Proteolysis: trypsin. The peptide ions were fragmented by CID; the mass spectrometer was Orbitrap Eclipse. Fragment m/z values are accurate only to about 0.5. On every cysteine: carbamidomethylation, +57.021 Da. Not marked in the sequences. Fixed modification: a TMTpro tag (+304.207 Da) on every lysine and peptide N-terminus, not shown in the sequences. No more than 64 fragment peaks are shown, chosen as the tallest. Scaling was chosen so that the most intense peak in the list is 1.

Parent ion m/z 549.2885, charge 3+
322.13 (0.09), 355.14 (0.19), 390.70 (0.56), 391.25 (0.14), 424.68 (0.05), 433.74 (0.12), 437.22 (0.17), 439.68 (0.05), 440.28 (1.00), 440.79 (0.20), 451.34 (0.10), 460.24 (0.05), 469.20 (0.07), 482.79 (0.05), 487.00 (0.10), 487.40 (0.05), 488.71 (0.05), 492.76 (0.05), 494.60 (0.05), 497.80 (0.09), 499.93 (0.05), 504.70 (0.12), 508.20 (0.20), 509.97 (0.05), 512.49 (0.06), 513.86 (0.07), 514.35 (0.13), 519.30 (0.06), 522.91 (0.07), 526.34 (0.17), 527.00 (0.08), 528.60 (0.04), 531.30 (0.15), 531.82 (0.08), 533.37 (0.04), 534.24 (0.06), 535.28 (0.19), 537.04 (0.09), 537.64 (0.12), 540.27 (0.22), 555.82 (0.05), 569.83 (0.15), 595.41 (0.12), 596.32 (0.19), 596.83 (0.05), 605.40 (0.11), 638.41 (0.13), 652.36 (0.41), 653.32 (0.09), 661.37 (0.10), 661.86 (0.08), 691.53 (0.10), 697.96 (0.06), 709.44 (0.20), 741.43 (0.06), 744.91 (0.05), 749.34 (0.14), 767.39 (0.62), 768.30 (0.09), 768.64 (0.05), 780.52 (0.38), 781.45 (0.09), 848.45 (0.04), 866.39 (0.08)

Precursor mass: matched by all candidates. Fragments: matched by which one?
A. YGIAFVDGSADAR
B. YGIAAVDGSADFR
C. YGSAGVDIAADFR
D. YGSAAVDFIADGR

B

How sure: very strong, 99%
Peak annotations: 322.13 -> y2; 437.22 -> y3; 508.20 -> y4; 595.41 -> y5; 652.36 -> y6; 767.39 -> y7; 866.39 -> y8; 433.74 -> y8(2+); 469.20 -> y9(2+); 504.70 -> y10(2+); 638.41 -> b3; 709.44 -> b4; 780.52 -> b5; 497.80 -> b7(2+); 526.34 -> b8(2+); 569.83 -> b9(2+); 605.40 -> b10(2+); 848.45 -> y8-H2O; 596.32 -> b10-H2O(2+); 440.28 -> a1 or b6(2+); 653.32 -> y6 isotope; 768.30 -> y7 isotope; 781.45 -> b5 isotope